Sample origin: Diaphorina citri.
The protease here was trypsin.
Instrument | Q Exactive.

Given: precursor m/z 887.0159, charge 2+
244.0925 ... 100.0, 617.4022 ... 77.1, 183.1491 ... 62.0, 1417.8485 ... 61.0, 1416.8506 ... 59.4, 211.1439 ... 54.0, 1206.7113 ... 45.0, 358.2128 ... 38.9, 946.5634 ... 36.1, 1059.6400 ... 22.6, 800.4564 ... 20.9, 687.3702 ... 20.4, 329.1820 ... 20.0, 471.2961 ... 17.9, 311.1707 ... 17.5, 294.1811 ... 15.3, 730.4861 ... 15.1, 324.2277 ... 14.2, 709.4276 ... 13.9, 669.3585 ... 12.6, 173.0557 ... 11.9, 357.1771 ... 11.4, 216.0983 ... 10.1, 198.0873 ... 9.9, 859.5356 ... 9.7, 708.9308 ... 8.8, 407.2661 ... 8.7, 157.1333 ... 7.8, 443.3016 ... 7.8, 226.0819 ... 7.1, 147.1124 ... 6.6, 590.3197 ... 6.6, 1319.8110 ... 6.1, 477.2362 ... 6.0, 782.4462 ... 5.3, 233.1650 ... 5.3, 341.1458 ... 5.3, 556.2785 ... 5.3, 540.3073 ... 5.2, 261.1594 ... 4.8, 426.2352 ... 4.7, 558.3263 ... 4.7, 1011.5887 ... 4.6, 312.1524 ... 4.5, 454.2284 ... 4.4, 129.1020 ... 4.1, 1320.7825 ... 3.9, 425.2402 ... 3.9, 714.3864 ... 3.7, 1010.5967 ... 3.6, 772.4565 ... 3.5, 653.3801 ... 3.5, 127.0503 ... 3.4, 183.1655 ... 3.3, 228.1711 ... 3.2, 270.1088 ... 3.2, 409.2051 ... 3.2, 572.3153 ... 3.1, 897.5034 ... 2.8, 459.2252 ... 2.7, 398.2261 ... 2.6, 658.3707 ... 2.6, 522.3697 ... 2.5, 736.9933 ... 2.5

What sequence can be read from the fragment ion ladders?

Precursor record: m/z 887.0159 | charge 2+ | neutral mass 1772.017 Da.

y series, reading in from the C-terminus, initial value water plus a proton (19.018):
y1 147.1124: +128.0946 = K
y2 294.1811: +147.0687 = F
y3 407.2661: +113.0850 = L/I
y5 617.4022: +210.1361 = maybe L/I + P; order not shown
y6 730.4861: +113.0839 = L/I
y7 859.5356: +129.0495 = E
y8 946.5634: +87.0278 = S
y9 1059.6400: +113.0766 = L/I
y10 1206.7113: +147.0713 = F
y11 1319.8110: +113.0997 = L/I
y12 1416.8506: +97.0396 = P
Remainder from the last y ion to MH+: 356.17 = a gap that this step does not resolve

The b series is read from the N-terminus and starts from a proton (1.007):
b2 173.0557: +172.0484 = maybe D + G; order not shown
b3 244.0925: +71.0368 = A
b4 357.1771: +113.0846 = L/I
b5 454.2284: +97.0513 = P
b7 714.3864: +260.1580 = maybe F + L/I; order not shown

That gives <gap 172.0484>ALPLFLSEL<gap 210.1361>LFK; these steps do not settle the rest. L is written for L/I.

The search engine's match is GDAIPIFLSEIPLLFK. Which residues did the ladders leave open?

GD weighs 172.048, for the gap of 172.0484.
PL weighs 210.137, for the gap of 210.1361.
The whole peptide comes to 1772.012 Da, against 1772.017 measured.

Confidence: 0.99
Identified fragments:
129.1020 → y1-H2O
147.1124 → y1
173.0557 → b2
183.1491 → internal IP-CO
211.1439 → internal IP
216.0983 → a3
226.0819 → b3-H2O
233.1650 → internal IF-CO
244.0925 → b3
261.1594 → internal IF
294.1811 → y2
324.2277 → internal IPI
329.1820 → a4
357.1771 → b4
358.2128 → internal PIF
407.2661 → y3
426.2352 → a5
454.2284 → b5
471.2961 → internal IPIF
477.2362 → internal FLSE
558.3263 → internal PIFLS
617.4022 → y5
687.3702 → internal PIFLSE
708.9308 → y12(2+)
709.4276 → y12(2+) M+1
714.3864 → b7
730.4861 → y6
859.5356 → y7
946.5634 → y8
1059.6400 → y9
1206.7113 → y10
1319.8110 → y11
1416.8506 → y12
1417.8485 → y12 M+1